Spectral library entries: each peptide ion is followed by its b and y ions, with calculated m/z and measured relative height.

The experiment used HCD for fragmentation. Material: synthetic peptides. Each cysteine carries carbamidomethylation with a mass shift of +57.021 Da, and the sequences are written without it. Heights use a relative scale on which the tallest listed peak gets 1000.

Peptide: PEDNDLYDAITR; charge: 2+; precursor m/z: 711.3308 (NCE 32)
175.119/130 y1,
227.103/440 b2,
276.167/160 y2,
342.130/270 b3,
389.251/110 y3,
460.288/600 y4,
571.199/320 b5,
575.315/380 y5,
684.284/50 b6,
738.378/810 y6,
847.347/10 b7,
851.462/640 y7,
962.374/60 b8,
966.489/320 y8,
1033.411/10 b9,
1080.532/340 y9,
1195.559/1000 y10,
1324.602/560 y11

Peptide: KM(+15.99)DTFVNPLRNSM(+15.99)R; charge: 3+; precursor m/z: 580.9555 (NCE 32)
175.119/167 y1,
276.138/104 b2,
391.165/62 b3,
445.237/83 y7 2+,
492.212/21 b4,
502.259/104 y8 2+,
523.229/42 y4,
551.793/167 y9 2+,
625.327/229 y10 2+,
639.281/83 b5,
666.840/62 b11 2+,
675.851/562 y11 2+,
733.364/1000 y12 2+,
738.349/83 b6,
806.882/479 y13 2+,
852.392/42 b7

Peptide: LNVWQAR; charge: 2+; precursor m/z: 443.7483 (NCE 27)
175.119/60 y1,
228.134/750 b2,
246.156/110 y2,
280.651/20 y4 2+,
327.203/90 b3,
330.185/40 y5 2+,
374.215/490 y3,
513.282/10 b4,
560.294/1000 y4,
659.362/850 y5,
773.405/360 y6

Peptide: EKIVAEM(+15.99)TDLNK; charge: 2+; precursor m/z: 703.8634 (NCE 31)
147.113/224 y1,
258.145/412 b2,
261.156/141 y2,
371.229/788 b3,
374.240/141 y3,
470.297/212 b4,
866.392/294 y7,
937.430/1000 y8,
1036.498/953 y9,
1149.582/506 y10

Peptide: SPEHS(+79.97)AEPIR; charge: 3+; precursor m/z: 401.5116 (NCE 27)
175.119/310 y1,
185.092/50 b2,
193.132/210 y3 2+,
288.203/60 y2,
309.600/20 b5 2+,
385.256/1000 y3,
409.639/50 b7 2+,
445.200/50 y7 2+,
451.194/20 b4,
514.298/70 y4,
558.248/130 y9 2+,
585.336/60 y5,
689.229/30 b6,
752.334/30 y6

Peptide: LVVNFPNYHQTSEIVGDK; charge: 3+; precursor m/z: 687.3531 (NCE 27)
147.113/30 y1,
213.160/490 b2,
262.140/10 y2,
312.228/50 b3,
319.161/100 y3,
418.230/70 y4,
426.271/30 b4,
531.314/20 y5,
557.280/20 y10 2+,
573.340/20 b5,
638.812/30 y11 2+,
660.356/10 y6,
695.833/40 y12 2+,
744.360/800 y13 2+,
747.388/30 y7,
817.894/340 y14 2+,
848.436/50 y8,
874.916/470 y15 2+,
924.450/1000 y16 2+,
973.984/70 y17 2+,
976.495/40 y9,
1113.553/70 y10,
1276.617/20 y11,
1390.660/10 y12,
1487.713/60 y13,
1529.738/20 b13

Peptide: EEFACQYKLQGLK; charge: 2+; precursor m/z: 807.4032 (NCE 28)
147.113/240 y1,
259.092/440 b2,
260.197/70 y2,
317.218/340 y3,
406.161/250 b3,
445.277/180 y4,
477.198/100 b4,
558.361/260 y5,
569.308/250 y9 2+,
604.826/320 y10 2+,
637.229/50 b5,
677.808/30 b11 2+,
678.361/1000 y11 2+,
686.456/240 y6,
734.350/50 b12 2+,
742.882/180 y12 2+,
765.287/60 b6,
849.519/360 y7,
928.351/70 b7,
977.578/250 y8,
1056.446/30 b8,
1137.609/440 y9,
1169.530/90 b9,
1208.646/290 y10,
1297.588/110 b10,
1354.610/40 b11,
1355.714/140 y11,
1467.694/50 b12